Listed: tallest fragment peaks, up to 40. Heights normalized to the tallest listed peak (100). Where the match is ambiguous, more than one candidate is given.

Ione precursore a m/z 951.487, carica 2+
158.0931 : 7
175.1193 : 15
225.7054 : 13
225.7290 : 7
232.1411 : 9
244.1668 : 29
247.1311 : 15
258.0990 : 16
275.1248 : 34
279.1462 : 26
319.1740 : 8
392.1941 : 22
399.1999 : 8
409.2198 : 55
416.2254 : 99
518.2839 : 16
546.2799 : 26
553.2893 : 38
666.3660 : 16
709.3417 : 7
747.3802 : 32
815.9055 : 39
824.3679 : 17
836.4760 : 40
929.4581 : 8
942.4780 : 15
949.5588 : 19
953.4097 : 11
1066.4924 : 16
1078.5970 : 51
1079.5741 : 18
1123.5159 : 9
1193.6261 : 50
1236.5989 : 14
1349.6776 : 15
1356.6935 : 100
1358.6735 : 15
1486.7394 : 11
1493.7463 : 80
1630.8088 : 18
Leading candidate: [Carbamidomethyl]-TLHHYDEIGLLHPSGR, 70%; anything else, 30%
Neutral mass: 1900.959 Da
Interpreted peaks:
158.0931 : 7 (y1-NH3)
175.1193 : 15 (y1)
225.7054 : 13 (?)
225.7290 : 7 (?)
232.1411 : 9 (y2)
244.1668 : 29 (a2)
247.1311 : 15 (internal HH-CO)
258.0990 : 16 (?)
275.1248 : 34 (internal HH)
279.1462 : 26 (?)
319.1740 : 8 (y3)
392.1941 : 22 (?)
399.1999 : 8 (y4-NH3)
409.2198 : 55 (b3)
416.2254 : 99 (y4)
518.2839 : 16 (a4)
546.2799 : 26 (b4)
553.2893 : 38 (y5)
666.3660 : 16 (y6)
709.3417 : 7 (b5)
747.3802 : 32 (y13²⁺)
815.9055 : 39 (y14²⁺)
824.3679 : 17 (b6)
836.4760 : 40 (y8)
929.4581 : 8 (?)
942.4780 : 15 (parent-H2O²⁺)
949.5588 : 19 (y9)
953.4097 : 11 (b7)
1066.4924 : 16 (b8)
1078.5970 : 51 (y10)
1079.5741 : 18 (?)
1123.5159 : 9 (b9)
1193.6261 : 50 (y11)
1236.5989 : 14 (b10)
1349.6776 : 15 (b11)
1356.6935 : 100 (y12)
1358.6735 : 15 (?)
1486.7394 : 11 (b12)
1493.7463 : 80 (y13)
1630.8088 : 18 (y14)

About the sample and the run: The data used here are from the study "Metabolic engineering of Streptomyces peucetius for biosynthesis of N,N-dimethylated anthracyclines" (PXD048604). Species of origin: Streptomyces peucetius subsp. caesius. Digest: trypsin. Fragmentation: HCD; instrument: Q Exactive HF.